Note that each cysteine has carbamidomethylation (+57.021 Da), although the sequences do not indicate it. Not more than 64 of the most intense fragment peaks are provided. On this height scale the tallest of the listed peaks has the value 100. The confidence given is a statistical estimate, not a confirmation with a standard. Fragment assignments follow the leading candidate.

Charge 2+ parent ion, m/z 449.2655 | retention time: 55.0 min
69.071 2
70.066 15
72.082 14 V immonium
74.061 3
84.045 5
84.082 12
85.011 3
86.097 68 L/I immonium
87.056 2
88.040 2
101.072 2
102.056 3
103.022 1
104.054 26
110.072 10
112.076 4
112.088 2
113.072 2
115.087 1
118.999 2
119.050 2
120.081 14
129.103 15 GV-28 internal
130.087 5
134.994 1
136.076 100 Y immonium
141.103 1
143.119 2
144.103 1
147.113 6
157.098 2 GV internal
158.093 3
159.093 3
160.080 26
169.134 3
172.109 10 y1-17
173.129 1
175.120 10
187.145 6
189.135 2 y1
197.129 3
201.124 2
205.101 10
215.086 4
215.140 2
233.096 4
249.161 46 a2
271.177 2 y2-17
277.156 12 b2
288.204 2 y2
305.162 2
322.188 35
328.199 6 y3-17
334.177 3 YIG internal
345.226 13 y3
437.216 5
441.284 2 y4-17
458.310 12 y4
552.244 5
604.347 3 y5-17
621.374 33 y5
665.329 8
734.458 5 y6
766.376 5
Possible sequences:
1. YLYIGVR(me): 85%
Molecular formula: C44H68N10O10; Theoretical neutral mass: 896.5120 Da; Share of listed intensity explained: 57%; Bond coverage: 6 of 6; Observed mass: 896.516 Da

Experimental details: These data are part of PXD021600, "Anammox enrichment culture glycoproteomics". Species listed for the study: Candidatus Kuenenia stuttgartensis and Candidatus Brocadia sapporoensis. The proteins were cleaved with trypsin. Fragmentation: HCD; instrument: Q Exactive.